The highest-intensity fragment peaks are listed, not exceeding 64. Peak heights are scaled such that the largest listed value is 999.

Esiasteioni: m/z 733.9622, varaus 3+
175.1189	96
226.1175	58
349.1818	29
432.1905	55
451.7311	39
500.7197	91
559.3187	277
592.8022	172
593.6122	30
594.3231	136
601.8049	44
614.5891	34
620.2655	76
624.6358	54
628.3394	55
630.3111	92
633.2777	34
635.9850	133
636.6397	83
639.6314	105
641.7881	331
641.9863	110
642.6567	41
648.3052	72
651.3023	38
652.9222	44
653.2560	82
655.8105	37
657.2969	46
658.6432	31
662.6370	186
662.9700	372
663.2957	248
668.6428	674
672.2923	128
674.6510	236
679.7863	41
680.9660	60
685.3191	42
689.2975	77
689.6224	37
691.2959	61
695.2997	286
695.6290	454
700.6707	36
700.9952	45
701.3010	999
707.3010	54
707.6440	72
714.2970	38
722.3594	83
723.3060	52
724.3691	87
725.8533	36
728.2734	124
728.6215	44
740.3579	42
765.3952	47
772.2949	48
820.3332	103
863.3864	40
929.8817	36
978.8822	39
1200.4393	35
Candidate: DKPRS[Phospho]SS[Phospho]PGQHHS[Phospho]PLSSR, 55% / DKPRSS[Phospho]S[Phospho]PGQHHS[Phospho]PLSSR, 25% / DKPRS[Phospho]S[Phospho]SPGQHHS[Phospho]PLSSR, 10%
From protein: Zinc finger CCCH domain-containing protein 13 (Zc3h13, E9Q784)
Position in protein: 312-329
Organism: Mus musculus
Precursor neutral mass: 2198.865 Da
Peak identities under the best match:
* 175.1189 = y1
* 226.1175 = b2-H2O
* 349.1818 = y3
* 432.1905 = y7^2+
* 451.7311 = y8-H3PO4^2+
* 500.7197 = y8^2+
* 559.3187 = y5
* 592.8022 = y11-H3PO4^2+
* 620.2655 = b11-H3PO4^2+
* 628.3394 = y6-H3PO4
* 633.2777 = y11-NH3^2+
* 641.7881 = y11^2+
* 652.9222 = y16^3+
* 653.2560 = y16^3+ M+1
* 695.6290 = y17^3+
* 701.3010 = precursor-H3PO4^3+
* 765.3952 = y7-H3PO4
* 772.2949 = b13-H3PO4^2+
* 820.3332 = b7-H3PO4
* 863.3864 = y7
* 929.8817 = y16-H3PO4^2+
* 978.8822 = y16^2+
* 1200.4393 = b10

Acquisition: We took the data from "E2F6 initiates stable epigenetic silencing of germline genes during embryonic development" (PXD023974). Species: Mus musculus. The data come from Q Exactive Plus.